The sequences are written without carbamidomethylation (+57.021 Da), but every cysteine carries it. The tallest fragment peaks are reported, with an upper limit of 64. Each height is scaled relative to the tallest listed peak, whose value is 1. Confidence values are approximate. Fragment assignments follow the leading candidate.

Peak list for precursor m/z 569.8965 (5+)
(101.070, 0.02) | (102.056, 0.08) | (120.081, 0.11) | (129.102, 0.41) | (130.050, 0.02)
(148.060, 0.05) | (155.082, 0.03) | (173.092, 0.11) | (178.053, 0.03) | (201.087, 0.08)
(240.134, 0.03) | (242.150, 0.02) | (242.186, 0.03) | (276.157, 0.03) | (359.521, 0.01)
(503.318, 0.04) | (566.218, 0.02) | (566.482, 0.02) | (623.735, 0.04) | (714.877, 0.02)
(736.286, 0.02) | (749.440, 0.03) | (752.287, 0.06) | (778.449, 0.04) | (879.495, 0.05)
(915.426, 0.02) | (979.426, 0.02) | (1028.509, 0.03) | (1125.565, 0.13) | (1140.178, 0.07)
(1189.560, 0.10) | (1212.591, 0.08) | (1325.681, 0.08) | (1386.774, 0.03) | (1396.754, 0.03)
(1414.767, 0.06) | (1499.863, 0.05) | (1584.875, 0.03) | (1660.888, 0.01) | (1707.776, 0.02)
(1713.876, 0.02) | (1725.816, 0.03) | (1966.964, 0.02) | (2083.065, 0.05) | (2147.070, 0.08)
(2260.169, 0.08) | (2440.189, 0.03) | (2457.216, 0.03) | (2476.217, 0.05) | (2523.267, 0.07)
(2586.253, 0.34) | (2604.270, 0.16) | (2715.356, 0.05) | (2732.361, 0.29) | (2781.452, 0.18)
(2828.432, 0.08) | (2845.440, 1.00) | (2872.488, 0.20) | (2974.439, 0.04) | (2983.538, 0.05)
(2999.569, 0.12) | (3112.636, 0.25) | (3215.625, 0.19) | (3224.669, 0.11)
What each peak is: [(148.060, "y1 +E"), (276.157, "y2 +K"), (503.318, "y4 +KV"), (778.449, "y6 +FQ"), (879.495, "y7 +T"), (1713.876, "y13"), (2147.070, "y17"), (2260.169, "y18 +L"), (2476.217, "y20 +SE"), (2604.270, "y21 +Q"), (2732.361, "y22 +K"), (242.186, "b2 +IK"), (1966.964, "b16"), (130.050, "y1-H2O"), (2083.065, "y17-CH4SO"), (2586.253, "y21-H2O"), (2715.356, "y22-NH3"), (566.482, "precursor-NH3⁵⁺"), (2845.440, "precursor"), (101.070, "imm Q"), (102.056, "imm E"), (120.081, "imm F")]
Proposed peptide: IKQSELSAKM[Oxidation]REWFSETFQKVKE, 98%
Modified residues: oxidation on M10
Elemental formula: C127H201N33O39S
Precursor error: -0.7 ppm
Bond coverage: 11 of 22
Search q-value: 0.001
Protein: Apolipoprotein C-I (APOC1, P02654)
Stretches of unproven order: S4-E5, S7-M10, R11-E16, F18-Q19, K20-V21

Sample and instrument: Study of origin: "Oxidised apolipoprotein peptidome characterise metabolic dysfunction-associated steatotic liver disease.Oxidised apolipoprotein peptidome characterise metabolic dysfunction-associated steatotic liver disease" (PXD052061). Sample source (organism): Homo sapiens. These are peptides measured without any protease digest. For these measurements the instrument was Q Exactive.